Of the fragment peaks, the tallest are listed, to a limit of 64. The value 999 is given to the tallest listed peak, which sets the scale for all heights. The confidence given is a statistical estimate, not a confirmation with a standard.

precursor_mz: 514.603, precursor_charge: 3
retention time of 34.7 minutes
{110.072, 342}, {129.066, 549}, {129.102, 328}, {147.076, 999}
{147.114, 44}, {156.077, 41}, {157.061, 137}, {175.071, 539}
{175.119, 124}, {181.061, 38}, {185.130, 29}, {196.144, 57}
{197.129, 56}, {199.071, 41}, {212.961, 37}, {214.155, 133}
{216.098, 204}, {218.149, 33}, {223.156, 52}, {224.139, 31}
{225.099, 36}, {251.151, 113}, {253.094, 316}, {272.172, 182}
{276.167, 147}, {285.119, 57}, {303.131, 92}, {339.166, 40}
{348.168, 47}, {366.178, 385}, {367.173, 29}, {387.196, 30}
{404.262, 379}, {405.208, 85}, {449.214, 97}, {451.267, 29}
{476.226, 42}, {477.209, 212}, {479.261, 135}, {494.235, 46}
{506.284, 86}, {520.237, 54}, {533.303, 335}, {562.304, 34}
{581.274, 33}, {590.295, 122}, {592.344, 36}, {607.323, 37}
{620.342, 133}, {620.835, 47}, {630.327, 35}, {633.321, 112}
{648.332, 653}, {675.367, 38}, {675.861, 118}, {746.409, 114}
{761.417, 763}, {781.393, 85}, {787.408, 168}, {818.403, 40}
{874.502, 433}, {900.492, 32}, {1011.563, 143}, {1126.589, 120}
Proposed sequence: SSQIDHLLDETRK
P(correct): 0.99
Close rivals: n/a
Mods: none | Formula: C64H108N20O24 | Theoretical neutral mass: 1540.7845 Da | Matched intensity: 71% | Bond coverage: 10 of 12 | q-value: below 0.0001 | Observed mass: 1540.787 Da
Peak identities:
* 147.076 = a2
* 761.417 = y6
* 648.332 = y5
* 175.071 = b2
* 874.502 = y7
* 366.178 = int IDH
* 404.262 = y3
* 110.072 = imm(H)
* 533.303 = y4
* 129.102 = y1-H2O
* 253.094 = int DH
* 216.098 = int SQ
* 1011.563 = y8
* 157.061 = b2-H2O
* 479.261 = int IDHL
* 620.342 = y10^2+
* 1126.589 = y9
* 675.861 = y11-NH3^2+
* 251.151 = int HL
* 303.131 = b3
* 506.284 = y8^2+
* 781.393 = b7
* 285.119 = b3-H2O
* 223.156 = int HL-CO
* 494.235 = int QIDH
* 147.114 = y1
* 675.367 = y11-H2O^2+
* 225.099 = int DH-CO
* 630.327 = y5-H2O

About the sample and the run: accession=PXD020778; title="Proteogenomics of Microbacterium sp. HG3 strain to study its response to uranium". This sample is of Microbacterium sp. origin. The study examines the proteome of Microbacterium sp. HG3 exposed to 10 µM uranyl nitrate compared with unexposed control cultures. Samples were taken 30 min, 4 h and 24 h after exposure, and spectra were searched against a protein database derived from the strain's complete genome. Sample details: strain: HG3. The enzyme used for digestion was trypsin. These spectra were measured on Q Exactive HF.